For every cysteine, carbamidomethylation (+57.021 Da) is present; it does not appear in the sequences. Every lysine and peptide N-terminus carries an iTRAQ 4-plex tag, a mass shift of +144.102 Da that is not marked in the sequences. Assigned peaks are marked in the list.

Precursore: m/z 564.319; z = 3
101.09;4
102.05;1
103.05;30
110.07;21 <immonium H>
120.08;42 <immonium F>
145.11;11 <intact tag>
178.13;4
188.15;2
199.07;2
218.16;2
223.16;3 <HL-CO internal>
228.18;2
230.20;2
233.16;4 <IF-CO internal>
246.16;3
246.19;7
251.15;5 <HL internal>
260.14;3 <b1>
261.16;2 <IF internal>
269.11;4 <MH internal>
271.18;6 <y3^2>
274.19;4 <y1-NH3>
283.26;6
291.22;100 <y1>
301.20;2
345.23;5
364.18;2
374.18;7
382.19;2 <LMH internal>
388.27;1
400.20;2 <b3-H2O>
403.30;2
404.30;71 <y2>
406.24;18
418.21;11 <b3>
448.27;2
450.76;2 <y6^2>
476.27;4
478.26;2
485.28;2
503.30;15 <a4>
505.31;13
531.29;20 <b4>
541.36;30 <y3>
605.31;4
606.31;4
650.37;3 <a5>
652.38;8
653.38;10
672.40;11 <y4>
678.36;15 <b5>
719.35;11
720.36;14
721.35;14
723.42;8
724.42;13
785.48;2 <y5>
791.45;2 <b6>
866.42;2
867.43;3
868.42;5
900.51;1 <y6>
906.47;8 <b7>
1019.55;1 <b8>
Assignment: DTGIFLDLMHLK, 0.99
PTMs: only the fixed ones
Molecular formula: C72[13C]6H127N17[15N]2O20S
Bonds covered: 10 of 11
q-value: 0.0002
Protein: X-ray repair cross-complementing protein 6 (XRCC6, P12956)
Taxon: Homo sapiens
Observed mass: 1689.935 Da
Residues the ladder does not order: T2-G3

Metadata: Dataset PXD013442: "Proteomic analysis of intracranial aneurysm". Sample from Homo sapiens. Recorded for this sample: material: brain vessel tissue; groups in itraq mix: control and three intracranial aneurysm subgroups (pooled). The proteins had been digested by trypsin. Instrument: LTQ Orbitrap, HCD.